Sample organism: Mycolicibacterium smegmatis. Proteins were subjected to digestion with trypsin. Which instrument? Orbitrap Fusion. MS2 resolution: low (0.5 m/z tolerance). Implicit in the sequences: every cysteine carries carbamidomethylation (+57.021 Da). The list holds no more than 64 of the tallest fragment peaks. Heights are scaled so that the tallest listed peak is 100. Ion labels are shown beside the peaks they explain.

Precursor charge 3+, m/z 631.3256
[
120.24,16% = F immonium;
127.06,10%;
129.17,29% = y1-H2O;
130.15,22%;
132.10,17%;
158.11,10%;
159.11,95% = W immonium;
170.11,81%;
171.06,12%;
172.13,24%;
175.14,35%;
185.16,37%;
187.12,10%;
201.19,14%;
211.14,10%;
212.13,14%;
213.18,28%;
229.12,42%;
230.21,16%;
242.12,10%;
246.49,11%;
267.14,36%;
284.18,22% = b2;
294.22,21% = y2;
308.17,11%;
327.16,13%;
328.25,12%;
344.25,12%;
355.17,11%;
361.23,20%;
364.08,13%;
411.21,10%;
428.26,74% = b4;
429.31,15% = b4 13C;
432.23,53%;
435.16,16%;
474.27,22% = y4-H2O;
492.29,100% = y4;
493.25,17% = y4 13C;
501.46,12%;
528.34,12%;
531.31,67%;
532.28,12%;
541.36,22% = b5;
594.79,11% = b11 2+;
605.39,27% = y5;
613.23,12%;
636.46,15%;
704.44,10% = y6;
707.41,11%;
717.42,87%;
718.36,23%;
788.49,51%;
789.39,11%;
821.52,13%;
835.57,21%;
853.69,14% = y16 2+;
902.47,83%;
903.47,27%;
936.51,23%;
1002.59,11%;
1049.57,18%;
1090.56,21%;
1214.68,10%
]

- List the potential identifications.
  1. WPSGIKDGAEFVIPTM(+15.99)K [0.99]

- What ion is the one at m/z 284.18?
  m/z 284.18: b2, the first 2 residues (WP), charge 1+.

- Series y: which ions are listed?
  y2, y4, y5, y6 and y16.